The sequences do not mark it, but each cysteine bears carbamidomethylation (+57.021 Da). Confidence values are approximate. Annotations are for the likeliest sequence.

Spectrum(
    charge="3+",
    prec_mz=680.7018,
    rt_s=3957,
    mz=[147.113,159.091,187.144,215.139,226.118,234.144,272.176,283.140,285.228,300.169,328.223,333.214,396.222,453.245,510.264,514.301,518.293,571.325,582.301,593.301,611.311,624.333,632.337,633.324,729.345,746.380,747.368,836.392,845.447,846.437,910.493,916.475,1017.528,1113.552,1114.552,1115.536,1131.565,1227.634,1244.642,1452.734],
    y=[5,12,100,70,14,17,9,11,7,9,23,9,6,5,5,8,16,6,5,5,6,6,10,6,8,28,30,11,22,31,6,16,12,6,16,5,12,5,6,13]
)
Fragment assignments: y1 = 147.11; imm W = 159.09; a2 = 187.14; b2 = 215.14; int(PQ) = 226.12; y2 = 234.14; int(LW-28) = 272.18; int(GPQ) = 283.14; int(LW) = 300.17; b3 = 328.22; y3 = 333.21; int(GPQL) = 396.22; int(PQLN) = 453.25; b4 = 514.30; y5 = 518.29; b5 = 571.33; y6 = 632.34; y7-17 = 729.35; y7 = 746.38; y8 = 845.45; y9 = 916.48; y10 = 1017.53; y11-18 = 1113.55; y11-17 = 1114.55; y11 = 1131.57; y12-17 = 1227.63; y12 = 1244.64; y14-17 = 1452.73
Putative peptide: TILWGPQLNTAVNNGQVSK - 0.99
Monoisotopic mass: 2039.0800 Da
Matched intensity: 79%
Bond coverage: 15 of 18
Protein: Beta-glucosidase cel3A (SMACR_05638, A0A8S8ZIP8)
Observed mass: 2039.084 Da

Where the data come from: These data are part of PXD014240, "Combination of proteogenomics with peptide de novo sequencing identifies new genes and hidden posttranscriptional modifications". The sample was sourced from Sordaria macrospora. Sample conditions: strain: R19027 (wild type); genotype: wild type; genome: PRJNA391581; material: mycelium; time: 7 days; medium: BMM liquid medium; method: trypsin digestion, pH 8. Cleavage enzyme: trypsin.